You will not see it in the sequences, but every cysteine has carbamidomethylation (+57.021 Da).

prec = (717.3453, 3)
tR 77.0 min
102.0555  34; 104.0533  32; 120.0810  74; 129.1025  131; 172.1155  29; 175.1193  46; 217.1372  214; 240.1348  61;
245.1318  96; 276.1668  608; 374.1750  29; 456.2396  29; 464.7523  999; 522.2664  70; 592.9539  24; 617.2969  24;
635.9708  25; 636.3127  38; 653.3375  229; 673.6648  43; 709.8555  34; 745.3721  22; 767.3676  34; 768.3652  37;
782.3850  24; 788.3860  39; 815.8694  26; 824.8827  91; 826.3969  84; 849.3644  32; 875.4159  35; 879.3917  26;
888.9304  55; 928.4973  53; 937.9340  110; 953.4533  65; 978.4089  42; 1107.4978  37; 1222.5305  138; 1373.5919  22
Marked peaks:
- 175.1193: y1
- 276.1668: y2
- 928.4973: y8
- 464.7523: y8(2+)
- 522.2664: y9(2+)
- 709.8555: y12(2+)
- 767.3676: y13(2+)
- 824.8827: y14(2+)
- 888.9304: y15(2+)
- 592.9539: y15(3+)
- 953.4533: y16(2+)
- 635.9708: y16(3+)
- 673.6648: y17(3+)
- 245.1318: b2
- 374.1750: b3
- 617.2969: b5
- 879.3917: b7
- 1107.4978: b9
- 1222.5305: b10
- 937.9340: b16(2+)
- 456.2396: y8-NH3(2+)
- 815.8694: y14-H2O(2+)
- 217.1372: a2
- 653.3375: int. PGLRND
- 102.0555: imm E
- 104.0533: imm M
- 120.0810: imm F
Best match: MLEKDDFLDDPGLRNDTR
Probability correct: 99%
Modifications: none | Theoretical neutral mass: 2149.0110 Da | Error: +1.4 ppm | Explained intensity: 85% | Bonds covered: 11 of 17 | From protein: DNA-directed RNA polymerase III subunit RPC4 (POLR3D, P05423) | Precursor neutral mass: 2149.014 Da

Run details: The biological source of the sample is Homo sapiens. Experimental condition: strain: K562; material: cytoplasmic fraction; extract: total protein; method: nanoLC-MS/MS Q Exactive Plus, data-dependent. Protease for the digest: trypsin. Which fragmentation method? HCD.